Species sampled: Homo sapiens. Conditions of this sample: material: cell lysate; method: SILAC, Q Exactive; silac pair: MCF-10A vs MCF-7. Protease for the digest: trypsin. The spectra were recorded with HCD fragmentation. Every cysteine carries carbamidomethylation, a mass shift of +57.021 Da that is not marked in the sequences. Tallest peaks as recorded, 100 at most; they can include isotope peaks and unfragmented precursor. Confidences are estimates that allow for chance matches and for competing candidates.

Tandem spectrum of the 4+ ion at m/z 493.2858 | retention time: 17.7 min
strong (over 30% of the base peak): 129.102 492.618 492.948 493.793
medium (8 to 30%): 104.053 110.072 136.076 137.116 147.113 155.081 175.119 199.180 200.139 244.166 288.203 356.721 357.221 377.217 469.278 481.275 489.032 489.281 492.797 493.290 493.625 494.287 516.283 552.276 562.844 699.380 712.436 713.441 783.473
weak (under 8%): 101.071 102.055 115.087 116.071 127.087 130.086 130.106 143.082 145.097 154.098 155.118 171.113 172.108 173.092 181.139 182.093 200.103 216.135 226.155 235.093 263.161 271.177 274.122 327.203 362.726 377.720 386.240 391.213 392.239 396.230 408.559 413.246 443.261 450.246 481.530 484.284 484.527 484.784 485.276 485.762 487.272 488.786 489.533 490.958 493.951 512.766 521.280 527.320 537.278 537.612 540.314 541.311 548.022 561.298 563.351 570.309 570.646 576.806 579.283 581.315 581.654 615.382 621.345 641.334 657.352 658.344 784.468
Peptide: QASKKTAMAAAKAPTKAAPK, near certain
PTMs: none
Molecular formula: C85H152N26O25S
Theoretical neutral mass: 1969.1143 Da
Precursor mass error: -0.1 ppm
Matched intensity: 38%
Taxon: Homo sapiens
Neutral mass: 1969.114 Da
Explained peaks: 147.113 (y1) | 244.166 (y2) | 386.240 (y4) | 615.382 (y6) | 712.436 (y7) | 356.721 (y7++) | 783.473 (y8) | 392.239 (y8++) | 527.320 (y11++) | 562.844 (y12++) | 200.103 (b2) | 129.102 (y1-H2O) | 130.086 (y1-NH3) | 226.155 (y2-H2O) | 182.093 (b2-H2O) | 263.161 (b5-H2O++) | 450.246 (b9-H2O++) | 485.762 (b10-H2O++) | 521.280 (b11-H2O++) | 101.071 (a1) | 172.108 (a2) | 488.786 (prec-H2O++++) | 489.032 (prec-NH3++++) | 271.177 (int(AAK)) | 274.122 (int(AMA)) | 327.203 (int(PTK)) | 469.278 (int(PTKAA)) | 104.053 (Imm-M) | 130.106 (y1-H2O isotope) | 357.221 (y7++ isotope) | 489.281 (prec-NH3++++ isotope) | 489.533 (prec-NH3++++ 2nd isotope) | 713.441 (y7 isotope)